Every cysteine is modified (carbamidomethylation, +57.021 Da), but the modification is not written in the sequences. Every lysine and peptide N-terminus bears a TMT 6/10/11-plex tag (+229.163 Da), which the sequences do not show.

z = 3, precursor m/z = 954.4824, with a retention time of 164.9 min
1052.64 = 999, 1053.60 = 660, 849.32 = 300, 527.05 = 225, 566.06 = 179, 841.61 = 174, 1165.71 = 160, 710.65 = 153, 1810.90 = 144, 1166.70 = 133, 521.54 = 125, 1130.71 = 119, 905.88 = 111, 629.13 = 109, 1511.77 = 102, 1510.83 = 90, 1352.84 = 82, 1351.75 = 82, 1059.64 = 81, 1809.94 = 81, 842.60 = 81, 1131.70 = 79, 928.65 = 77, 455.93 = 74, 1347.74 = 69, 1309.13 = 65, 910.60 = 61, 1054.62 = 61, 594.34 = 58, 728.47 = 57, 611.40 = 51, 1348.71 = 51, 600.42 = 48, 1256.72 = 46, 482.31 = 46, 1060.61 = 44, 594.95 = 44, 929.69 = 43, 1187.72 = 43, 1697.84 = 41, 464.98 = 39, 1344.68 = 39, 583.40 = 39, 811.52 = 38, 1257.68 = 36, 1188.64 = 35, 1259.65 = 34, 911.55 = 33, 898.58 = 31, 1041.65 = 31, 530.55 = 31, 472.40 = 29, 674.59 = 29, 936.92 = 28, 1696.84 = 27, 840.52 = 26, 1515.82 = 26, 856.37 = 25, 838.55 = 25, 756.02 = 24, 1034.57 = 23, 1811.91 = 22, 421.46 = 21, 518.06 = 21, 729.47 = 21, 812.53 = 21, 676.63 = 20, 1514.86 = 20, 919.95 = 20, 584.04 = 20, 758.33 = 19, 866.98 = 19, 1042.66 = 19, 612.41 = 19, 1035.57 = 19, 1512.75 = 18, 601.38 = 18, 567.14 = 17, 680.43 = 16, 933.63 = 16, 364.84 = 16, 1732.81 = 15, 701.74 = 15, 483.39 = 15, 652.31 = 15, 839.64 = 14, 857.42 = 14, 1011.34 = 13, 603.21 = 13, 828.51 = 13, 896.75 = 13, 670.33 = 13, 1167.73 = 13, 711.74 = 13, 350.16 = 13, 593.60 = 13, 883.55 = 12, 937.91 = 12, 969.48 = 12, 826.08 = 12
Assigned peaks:
482.31,y4
611.40,y5 +E
811.52,y7 +TV
898.58,y8 +S
1052.64,y10 +PG
527.05,y10++
1165.71,y11 +L
1351.75,y12 +W
676.63,y12++
1514.86,y13 +Y
472.40,b2 +EI
600.42,b3 +Q
728.47,b4 +Q
841.61,b5 +L
928.65,b6 +S
1059.64,b7 +M
1130.71,b8 +A
566.06,b8++
1187.72,b9 +G
1347.74,b10 +C
1510.83,b11 +Y
756.02,b11++
1696.84,b12 +W
849.32,b12++
1809.94,b13 +L
905.88,b13++
1034.57,y10-H2O
910.60,b6-H2O
1041.65,b7-H2O
483.39,y4 M+1
601.38,b3 M+1
612.41,y5 M+1
729.47,b4 M+1
812.53,y7 M+1
842.60,b5 M+1
929.69,b6 M+1
1035.57,y10-H2O M+1
1042.66,b7-H2O M+1
1053.60,y10 M+1
1060.61,b7 M+1
1166.70,y11 M+1
1188.64,b9 M+1
1348.71,b10 M+1
1352.84,y12 M+1
1511.77,b11 M+1
Peptide matches:
* EIQQLSMAGCYWLPGSTVEHVAR 99%
Elemental formula: C123[13C]4H198N33[15N]O37S2
Calculated monoisotopic mass: 2860.4203 Da
Explained intensity: 71%
Bond coverage: 16 of 22
Source protein: F-box/LRR-repeat protein 18 (FBXL18, Q96ME1)
Protein positions: 95-117
Protein's organism: Homo sapiens
Order not shown by the fragments: E1-I2, P14-G15, T17-V18, H20-R23

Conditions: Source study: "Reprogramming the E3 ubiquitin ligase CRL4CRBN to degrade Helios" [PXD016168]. The sample material stems from Homo sapiens. Sample conditions: run type: fraction series; strain: Jurkat; material: cells; health: T-cell acute lymphoblastic leukemia cell line; time: 4 hours; tmt channels: vehicle (DMSO) x3, ALV1 1 µM, ALV2 1 µM; fraction: 23. Proteolysis: trypsin. Recorded with CID fragmentation (instrument: Orbitrap Fusion Lumos). Fragment tolerance: 0.5 m/z.